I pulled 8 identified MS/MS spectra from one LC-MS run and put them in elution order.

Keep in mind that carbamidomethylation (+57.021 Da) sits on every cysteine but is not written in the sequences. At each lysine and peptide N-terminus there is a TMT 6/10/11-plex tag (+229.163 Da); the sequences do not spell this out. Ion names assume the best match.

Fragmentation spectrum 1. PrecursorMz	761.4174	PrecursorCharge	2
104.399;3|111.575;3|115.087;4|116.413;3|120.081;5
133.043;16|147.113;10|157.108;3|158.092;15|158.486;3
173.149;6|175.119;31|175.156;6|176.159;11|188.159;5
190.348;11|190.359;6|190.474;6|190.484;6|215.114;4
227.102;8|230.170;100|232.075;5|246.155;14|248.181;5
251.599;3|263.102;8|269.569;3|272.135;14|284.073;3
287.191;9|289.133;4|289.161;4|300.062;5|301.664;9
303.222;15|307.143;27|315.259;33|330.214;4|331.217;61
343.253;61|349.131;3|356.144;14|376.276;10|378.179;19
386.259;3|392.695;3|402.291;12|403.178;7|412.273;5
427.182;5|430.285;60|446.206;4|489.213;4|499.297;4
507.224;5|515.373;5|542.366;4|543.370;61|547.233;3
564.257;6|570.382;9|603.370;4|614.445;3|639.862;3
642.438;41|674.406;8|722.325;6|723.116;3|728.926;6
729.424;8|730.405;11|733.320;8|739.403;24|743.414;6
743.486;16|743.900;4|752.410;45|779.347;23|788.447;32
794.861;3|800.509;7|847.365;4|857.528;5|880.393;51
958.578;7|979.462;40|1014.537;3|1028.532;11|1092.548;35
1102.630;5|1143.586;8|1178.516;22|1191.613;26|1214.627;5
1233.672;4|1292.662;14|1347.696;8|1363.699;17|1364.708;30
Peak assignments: 157.108: y_1-H2O, 158.092: y_1-NH3, 175.119: y_1, 215.114: y_2-NH3, 230.170: intact tag, 272.135: y_3-NH3, 289.161: y_3, 303.222: a_1, 331.217: b_1, 402.291: a_2, 403.178: y_4-NH3, 412.273: b_2-H2O, 430.285: b_2, 515.373: a_3, 543.370: b_3, 547.233: y_6-NH3, 564.257: y_6, 614.445: a_4, 642.438: b_4, 722.325: y_8, 743.486: b_5, 752.410: parent-H2O++, 779.347: y_9, 800.509: b_6, 857.528: b_7, 880.393: y_10, 958.578: b_8, 979.462: y_11, 1092.548: y_12, 1102.630: b_10, 1191.613: y_13, 1233.672: b_11
Peptide call: TVLVTGGTGSMGGR 99%
Mass error: +1.2 ppm | Precursor neutral mass: 1520.820 Da

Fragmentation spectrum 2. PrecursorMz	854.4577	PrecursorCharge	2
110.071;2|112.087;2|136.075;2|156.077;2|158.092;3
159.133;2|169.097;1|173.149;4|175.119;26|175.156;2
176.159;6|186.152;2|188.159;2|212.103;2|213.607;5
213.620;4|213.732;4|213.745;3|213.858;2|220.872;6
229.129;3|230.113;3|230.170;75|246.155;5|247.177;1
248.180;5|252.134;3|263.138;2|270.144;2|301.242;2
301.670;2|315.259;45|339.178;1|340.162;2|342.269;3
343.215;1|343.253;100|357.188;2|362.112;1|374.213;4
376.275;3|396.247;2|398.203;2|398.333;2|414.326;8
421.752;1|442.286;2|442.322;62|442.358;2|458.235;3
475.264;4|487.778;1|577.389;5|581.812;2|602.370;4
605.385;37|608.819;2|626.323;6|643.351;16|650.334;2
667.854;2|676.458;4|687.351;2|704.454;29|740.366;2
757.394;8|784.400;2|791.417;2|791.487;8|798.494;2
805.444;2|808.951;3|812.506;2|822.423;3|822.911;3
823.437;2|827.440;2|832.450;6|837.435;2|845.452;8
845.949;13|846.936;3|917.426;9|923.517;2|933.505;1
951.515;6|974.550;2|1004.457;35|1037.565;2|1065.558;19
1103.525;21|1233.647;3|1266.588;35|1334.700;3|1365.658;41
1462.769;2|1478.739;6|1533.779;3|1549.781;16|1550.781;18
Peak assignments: 112.087: R-NH3 immonium, 136.075: Y immonium, 158.092: y_1-NH3, 169.097: int(PA), 175.119: y_1, 212.103: int(NP), 229.129: y_2-NH3, 230.113: int(TQ), 230.170: intact tag, 246.155: y_2, 252.134: int(PAT-H2O), 263.138: int(VY), 270.144: int(PAT), 315.259: a_1, 343.253: b_1, 357.188: y_3-NH3, 362.112: int(SCN), 374.213: y_3, 398.203: int(PATQ), 414.326: a_2, 442.322: b_2, 458.235: y_4-NH3, 475.264: y_4, 577.389: a_3, 605.385: b_3, 626.323: y_6-NH3, 643.351: y_6, 676.458: a_4, 704.454: b_4, 740.366: y_7-NH3, 757.394: y_7, 791.487: b_5, 845.452: parent-H2O++, 845.949: parent-NH3++, 917.426: y_8, 923.517: a_6, 933.505: b_6-H2O, 951.515: b_6, 1004.457: y_9, 1037.565: a_7, 1065.558: b_7, 1103.525: y_10, 1233.647: b_9, 1266.588: y_11, 1334.700: b_10, 1365.658: y_12, 1533.779: b_12
Peptide call: IVYVSCNPATQAR 99%
Mass error: +1.9 ppm | Precursor neutral mass: 1706.901 Da

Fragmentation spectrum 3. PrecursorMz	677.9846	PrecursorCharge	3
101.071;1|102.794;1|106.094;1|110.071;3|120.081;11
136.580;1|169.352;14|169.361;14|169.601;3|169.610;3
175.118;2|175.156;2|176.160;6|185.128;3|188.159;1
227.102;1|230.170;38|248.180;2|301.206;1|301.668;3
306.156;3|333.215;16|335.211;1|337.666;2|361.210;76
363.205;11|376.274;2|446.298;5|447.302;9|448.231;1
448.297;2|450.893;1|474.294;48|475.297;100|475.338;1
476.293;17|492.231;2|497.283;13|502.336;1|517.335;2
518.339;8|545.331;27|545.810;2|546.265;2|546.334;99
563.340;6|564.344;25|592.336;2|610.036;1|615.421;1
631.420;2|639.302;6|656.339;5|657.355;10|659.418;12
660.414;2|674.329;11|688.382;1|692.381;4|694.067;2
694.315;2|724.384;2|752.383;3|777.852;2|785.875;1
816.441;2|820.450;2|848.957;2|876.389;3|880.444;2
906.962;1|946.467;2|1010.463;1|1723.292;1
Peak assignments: 101.071: Q immonium, 120.081: F immonium, 175.118: y_1, 230.170: intact tag, 337.666: y_5++, 448.231: y_3, 492.231: b_2, 639.302: b_3, 674.329: y_5, 688.382: b_4-CH4SO, 724.384: a_4, 752.383: b_4, 816.441: b_5-CH4SO, 876.389: y_7, 880.444: b_5
Peptide call: M(ox)DFLQEFSDPELCR 90%
Mass error: +1.9 ppm | Precursor neutral mass: 2030.932 Da

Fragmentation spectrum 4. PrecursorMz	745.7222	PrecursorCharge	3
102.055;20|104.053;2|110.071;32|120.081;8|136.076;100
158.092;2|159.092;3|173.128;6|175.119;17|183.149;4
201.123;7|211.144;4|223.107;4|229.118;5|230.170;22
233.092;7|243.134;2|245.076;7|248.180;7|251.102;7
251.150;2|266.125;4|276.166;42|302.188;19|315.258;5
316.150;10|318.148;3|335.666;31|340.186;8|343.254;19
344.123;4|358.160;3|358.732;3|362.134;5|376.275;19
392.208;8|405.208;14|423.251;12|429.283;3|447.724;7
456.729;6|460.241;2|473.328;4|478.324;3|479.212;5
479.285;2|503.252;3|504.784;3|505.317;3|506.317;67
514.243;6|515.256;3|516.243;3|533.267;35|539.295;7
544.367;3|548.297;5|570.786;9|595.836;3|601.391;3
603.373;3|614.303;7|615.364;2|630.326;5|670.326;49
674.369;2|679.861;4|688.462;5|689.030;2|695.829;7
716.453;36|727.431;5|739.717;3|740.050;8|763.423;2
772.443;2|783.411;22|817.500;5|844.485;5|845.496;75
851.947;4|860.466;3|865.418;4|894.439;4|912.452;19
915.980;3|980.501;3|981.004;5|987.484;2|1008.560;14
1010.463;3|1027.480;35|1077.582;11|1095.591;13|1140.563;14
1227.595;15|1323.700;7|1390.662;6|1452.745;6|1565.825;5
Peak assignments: 102.055: E immonium, 110.071: H immonium, 136.076: Y immonium, 158.092: y_1-NH3, 173.128: int(SL-CO), 175.119: y_1, 183.149: int(PL-CO), 201.123: int(SL), 211.144: int(PL), 223.107: int(YS-CO), 229.118: int(LD), 230.170: intact tag, 233.092: int(YS-H2O), 243.134: int(LE), 245.076: int(DE), 251.102: int(YS), 251.150: int(LH), 266.125: int(HQ), 276.166: y_2, 315.258: a_1, 316.150: int(SLD), 335.666: y_5++, 340.186: int(PLE), 343.254: b_1, 358.160: int(LDE), 392.208: y_6++, 405.208: y_3, 447.724: y_7-H2O++, 456.729: y_7++, 478.324: a_2, 479.212: int(YSLD), 503.252: int(YPLE), 506.317: b_2, 514.243: y_8++, 515.256: y_4-H2O, 516.243: y_4-NH3, 533.267: y_4, 570.786: y_9++, 603.373: b_3, 614.303: y_10++, 670.326: y_5, 688.462: a_4, 695.829: y_11++, 716.453: b_4, 739.717: parent-H2O+++, 740.050: parent-NH3+++, 783.411: y_6, 817.500: a_5, 845.496: b_5, 851.947: b_12++, 865.418: y_14++, 894.439: y_7-H2O, 912.452: y_7, 915.980: b_13++, 980.501: b_14++, 981.004: b_14++ isotope, 1008.560: b_6, 1027.480: y_8, 1077.582: b_7-H2O, 1095.591: b_7, 1140.563: y_9, 1227.595: y_10, 1323.700: b_9, 1390.662: y_11, 1452.745: b_10, 1565.825: b_11
Peptide call: LYPLEYSLDELHQETR 99%
Mass error: +1.1 ppm | Precursor neutral mass: 2234.145 Da

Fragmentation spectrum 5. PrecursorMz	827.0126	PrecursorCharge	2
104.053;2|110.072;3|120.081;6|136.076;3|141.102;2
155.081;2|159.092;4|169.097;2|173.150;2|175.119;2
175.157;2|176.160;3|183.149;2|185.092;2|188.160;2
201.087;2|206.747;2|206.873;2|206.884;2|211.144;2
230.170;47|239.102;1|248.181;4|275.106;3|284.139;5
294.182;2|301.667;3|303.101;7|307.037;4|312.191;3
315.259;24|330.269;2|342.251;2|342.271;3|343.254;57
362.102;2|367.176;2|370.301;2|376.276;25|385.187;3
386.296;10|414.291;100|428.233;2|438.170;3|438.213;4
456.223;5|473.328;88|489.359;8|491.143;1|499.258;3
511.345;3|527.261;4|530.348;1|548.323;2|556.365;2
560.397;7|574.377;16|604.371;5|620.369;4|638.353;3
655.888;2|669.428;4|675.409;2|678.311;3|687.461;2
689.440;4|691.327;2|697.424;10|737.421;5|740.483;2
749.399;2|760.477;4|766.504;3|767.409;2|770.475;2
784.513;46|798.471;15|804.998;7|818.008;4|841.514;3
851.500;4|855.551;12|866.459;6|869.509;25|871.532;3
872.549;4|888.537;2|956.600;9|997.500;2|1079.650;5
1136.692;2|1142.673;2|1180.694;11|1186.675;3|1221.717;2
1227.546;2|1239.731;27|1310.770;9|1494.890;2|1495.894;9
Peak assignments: 141.102: int(AP-CO), 159.092: W immonium, 169.097: int(AP), 183.149: int(PL-CO), 211.144: int(PL), 230.170: intact tag, 284.139: int(PW), 294.182: int(PLT-H2O), 312.191: int(PLT), 315.259: a_1, 343.254: b_1, 367.176: int(PWT-H2O), 376.276: y_1, 385.187: int(PWT), 386.296: a_2, 414.291: b_2, 456.223: int(APWT), 473.328: y_2, 511.345: b_3, 556.365: y_3-H2O, 574.377: y_3, 620.369: y_9++, 655.888: y_10++, 669.428: a_4, 687.461: y_4, 697.424: b_4, 766.504: y_5-H2O, 770.475: a_5, 784.513: y_5, 798.471: b_5, 818.008: parent-H2O++, 841.514: a_6, 851.500: b_6-H2O, 855.551: y_6, 869.509: b_6, 956.600: y_7, 1079.650: b_8, 1142.673: y_8, 1180.694: b_9, 1221.717: y_9-H2O, 1239.731: y_9, 1310.770: y_10
Peptide call: IAPWTAPLTPK 99%
Mass error: +2.4 ppm | Precursor neutral mass: 1652.011 Da

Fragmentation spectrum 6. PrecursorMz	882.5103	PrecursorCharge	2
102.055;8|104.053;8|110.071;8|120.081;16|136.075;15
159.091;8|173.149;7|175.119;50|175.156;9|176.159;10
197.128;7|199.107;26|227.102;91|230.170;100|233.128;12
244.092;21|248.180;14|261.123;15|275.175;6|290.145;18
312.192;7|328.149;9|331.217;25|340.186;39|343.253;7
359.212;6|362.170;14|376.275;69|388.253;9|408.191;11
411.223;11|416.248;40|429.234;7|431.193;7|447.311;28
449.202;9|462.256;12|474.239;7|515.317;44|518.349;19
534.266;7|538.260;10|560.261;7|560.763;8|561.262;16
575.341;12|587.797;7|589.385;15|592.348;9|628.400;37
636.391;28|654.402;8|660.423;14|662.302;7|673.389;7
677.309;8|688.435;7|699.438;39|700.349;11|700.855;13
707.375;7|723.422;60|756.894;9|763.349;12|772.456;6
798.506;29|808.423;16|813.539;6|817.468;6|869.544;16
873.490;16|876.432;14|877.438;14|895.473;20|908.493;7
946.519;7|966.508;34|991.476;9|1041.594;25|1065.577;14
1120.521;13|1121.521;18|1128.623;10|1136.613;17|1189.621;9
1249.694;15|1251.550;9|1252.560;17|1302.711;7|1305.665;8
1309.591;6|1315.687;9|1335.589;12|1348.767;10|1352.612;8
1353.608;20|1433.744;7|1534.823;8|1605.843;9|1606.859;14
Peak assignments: 136.075: Y immonium, 159.091: W immonium, 230.170: intact tag, 244.092: int(AGD), 376.275: y_1, 388.253: a_1, 416.248: b_1, 515.317: b_2, 628.400: b_3, 636.391: y_3, 699.438: b_4, 723.422: y_4, 798.506: b_5, 869.544: b_6, 895.473: y_6, 966.508: y_7, 1041.594: b_8, 1065.577: y_8, 1128.623: b_9, 1136.613: y_9, 1249.694: y_10, 1348.767: y_11
Peptide call: WVLAVAGDSPYK 99%
Mass error: +2.1 ppm | Precursor neutral mass: 1763.006 Da

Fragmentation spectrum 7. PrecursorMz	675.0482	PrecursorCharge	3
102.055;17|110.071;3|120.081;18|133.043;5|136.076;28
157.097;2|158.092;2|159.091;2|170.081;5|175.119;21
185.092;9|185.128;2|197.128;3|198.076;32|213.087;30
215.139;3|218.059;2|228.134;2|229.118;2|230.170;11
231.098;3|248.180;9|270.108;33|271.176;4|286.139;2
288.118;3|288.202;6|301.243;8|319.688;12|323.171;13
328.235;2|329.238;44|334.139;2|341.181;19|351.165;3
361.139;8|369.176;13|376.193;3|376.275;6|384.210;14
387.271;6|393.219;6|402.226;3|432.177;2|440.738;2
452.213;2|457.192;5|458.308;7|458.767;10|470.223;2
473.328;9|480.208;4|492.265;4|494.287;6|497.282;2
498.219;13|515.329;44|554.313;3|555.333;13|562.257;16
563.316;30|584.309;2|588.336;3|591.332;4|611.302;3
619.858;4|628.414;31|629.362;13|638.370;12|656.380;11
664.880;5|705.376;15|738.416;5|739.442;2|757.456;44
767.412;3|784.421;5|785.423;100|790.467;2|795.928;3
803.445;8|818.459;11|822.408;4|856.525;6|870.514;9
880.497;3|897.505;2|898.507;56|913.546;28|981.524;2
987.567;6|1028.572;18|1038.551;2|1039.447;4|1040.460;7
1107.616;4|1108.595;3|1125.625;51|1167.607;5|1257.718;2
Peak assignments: 102.055: E immonium, 157.097: int(GV), 158.092: y_1-NH3, 175.119: y_1, 185.092: int(PD-CO), 213.087: int(PD), 228.134: int(GAV), 229.118: int(VE), 230.170: intact tag, 231.098: int(ET), 270.108: int(PDG), 271.176: y_2-NH3, 286.139: int(GVE), 288.202: y_2, 301.243: a_1, 329.238: b_1, 369.176: int(PDGV), 387.271: y_3, 457.192: int(PETE), 458.308: y_4, 498.219: int(PDGVE), 515.329: y_5, 554.313: y_11-H2O++, 555.333: b_3, 563.316: y_11++, 611.302: int(PDGVEI), 619.858: y_12++, 628.414: y_6, 638.370: b_4-H2O, 656.380: b_4, 739.442: y_7-H2O, 757.456: y_7, 767.412: b_5-H2O, 785.423: b_5, 856.525: y_8, 870.514: a_6, 880.497: b_6-H2O, 898.507: b_6, 913.546: y_9, 1028.572: y_10, 1107.616: y_11-H2O, 1108.595: y_11-NH3, 1125.625: y_11, 1167.607: b_9
Peptide call: VPETELPDGVEIGAVLR 99%
Mass error: +1.4 ppm | Precursor neutral mass: 2022.123 Da

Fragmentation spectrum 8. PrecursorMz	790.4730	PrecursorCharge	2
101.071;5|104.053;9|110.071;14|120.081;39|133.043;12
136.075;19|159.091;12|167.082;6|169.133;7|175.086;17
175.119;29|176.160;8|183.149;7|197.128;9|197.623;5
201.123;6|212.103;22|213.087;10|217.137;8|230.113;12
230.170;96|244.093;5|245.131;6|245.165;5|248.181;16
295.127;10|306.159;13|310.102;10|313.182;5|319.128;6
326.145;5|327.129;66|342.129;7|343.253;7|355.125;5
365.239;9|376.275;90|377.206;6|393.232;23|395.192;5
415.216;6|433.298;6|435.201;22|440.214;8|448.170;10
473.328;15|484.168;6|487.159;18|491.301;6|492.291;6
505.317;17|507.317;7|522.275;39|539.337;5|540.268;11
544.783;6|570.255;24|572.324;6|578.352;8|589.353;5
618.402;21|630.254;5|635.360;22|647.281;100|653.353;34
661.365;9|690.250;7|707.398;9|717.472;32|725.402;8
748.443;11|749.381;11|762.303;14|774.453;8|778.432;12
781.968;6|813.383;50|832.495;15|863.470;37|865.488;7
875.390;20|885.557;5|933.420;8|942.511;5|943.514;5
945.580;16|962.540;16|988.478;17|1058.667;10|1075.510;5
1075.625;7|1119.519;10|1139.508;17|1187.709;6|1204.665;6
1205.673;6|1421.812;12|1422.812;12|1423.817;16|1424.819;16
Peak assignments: 136.075: Y immonium, 230.170: intact tag, 365.239: a_1, 376.275: y_1, 393.232: b_1, 505.317: y_2, 522.275: b_2, 618.402: y_3, 635.360: b_3, 717.472: y_4, 748.443: b_4, 832.495: y_5, 863.470: b_5, 945.580: y_6, 962.540: b_6, 1058.667: y_7, 1075.625: b_7, 1187.709: y_8, 1204.665: b_8, 1205.673: b_8 isotope
Peptide call: YEILDVLEK 99%
Mass error: +2.5 ppm | Precursor neutral mass: 1578.931 Da

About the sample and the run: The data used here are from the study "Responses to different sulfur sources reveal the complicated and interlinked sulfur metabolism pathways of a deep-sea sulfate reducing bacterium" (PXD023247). Organism(s): Oceanidesulfovibrio marinus. Recorded for this sample: run type: fraction series; strain: CS1; material: cells. Digest: trypsin. MS/MS on Q Exactive Plus, fragmentation by HCD.